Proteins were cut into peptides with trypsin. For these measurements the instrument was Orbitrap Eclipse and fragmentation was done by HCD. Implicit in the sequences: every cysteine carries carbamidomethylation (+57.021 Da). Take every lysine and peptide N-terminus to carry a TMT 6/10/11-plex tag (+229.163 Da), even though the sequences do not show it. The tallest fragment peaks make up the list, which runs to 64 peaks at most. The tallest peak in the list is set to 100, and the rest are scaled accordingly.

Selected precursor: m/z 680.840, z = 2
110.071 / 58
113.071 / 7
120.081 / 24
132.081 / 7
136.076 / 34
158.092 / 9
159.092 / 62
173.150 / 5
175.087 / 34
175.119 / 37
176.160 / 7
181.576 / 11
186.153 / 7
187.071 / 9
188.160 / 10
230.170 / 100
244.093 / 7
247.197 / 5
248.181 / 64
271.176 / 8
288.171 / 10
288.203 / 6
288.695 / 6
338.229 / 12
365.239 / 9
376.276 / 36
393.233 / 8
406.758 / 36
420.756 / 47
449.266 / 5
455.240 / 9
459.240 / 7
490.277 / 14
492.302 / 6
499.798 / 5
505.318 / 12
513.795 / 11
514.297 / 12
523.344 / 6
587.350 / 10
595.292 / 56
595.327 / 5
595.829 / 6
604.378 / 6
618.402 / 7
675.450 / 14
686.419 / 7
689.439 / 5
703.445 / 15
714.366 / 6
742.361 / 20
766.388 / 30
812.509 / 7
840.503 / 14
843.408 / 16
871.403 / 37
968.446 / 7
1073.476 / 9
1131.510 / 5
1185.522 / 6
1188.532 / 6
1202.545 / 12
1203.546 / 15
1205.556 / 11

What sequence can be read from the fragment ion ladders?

The neutral mass of the precursor (m/z 680.840, 2+) is 1359.665 Da.

The y series goes from the C-terminus, and its starting value is water plus a proton (19.018):
y1 175.119: +156.101 = R
y2 288.203: +113.084 = L/I
y? 490.277: +202.074 = a gap consistent with A + M, or D + S
y? 766.388: +276.111 = a gap consistent with E + F
y? 968.446: +202.058 = a gap consistent with A + M, or D + S
What remains between the final y ion and the whole peptide (MH+)? 392.23 = Y with the terminal +229.16

b ladder (N-terminus first), start = proton (1.007):
b1 393.233: +392.226 = Y with the terminal +229.16
b3 595.292: +202.059 = a gap consistent with A + M, or D + S
b4 742.361: +147.069 = F
b5 871.403: +129.042 = E
b? 1073.476: +202.073 = a gap consistent with A + M, or D + S
MH+ less water exceeds the last b ion by 269.19, corresponding to a gap consistent with L/I + R

These singly charged ions give only part of the sequence: Y<202.059>FE<202.073>LR. Mass does not tell L from I, so L stands for either.

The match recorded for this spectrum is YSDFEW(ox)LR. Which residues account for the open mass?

202.059 = SD (calculated 202.059)
202.073 = W(ox) (calculated 202.074)
Whole peptide: calculated 1359.666 Da, measured 1359.665.

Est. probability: 0.90
Assigned peaks:
immonium F	120.081
immonium Y	136.076
y_1-NH3	158.092
immonium W	159.092
y_1	175.119
tag ion	230.170
y_2-NH3	271.176
y_2	288.203
a_1	365.239
b_1	393.233
y_3	490.277
b_3	595.292
a_4	714.366
b_4	742.361
y_5	766.388
a_5	843.408
b_5	871.403
y_7	968.446
b_6	1073.476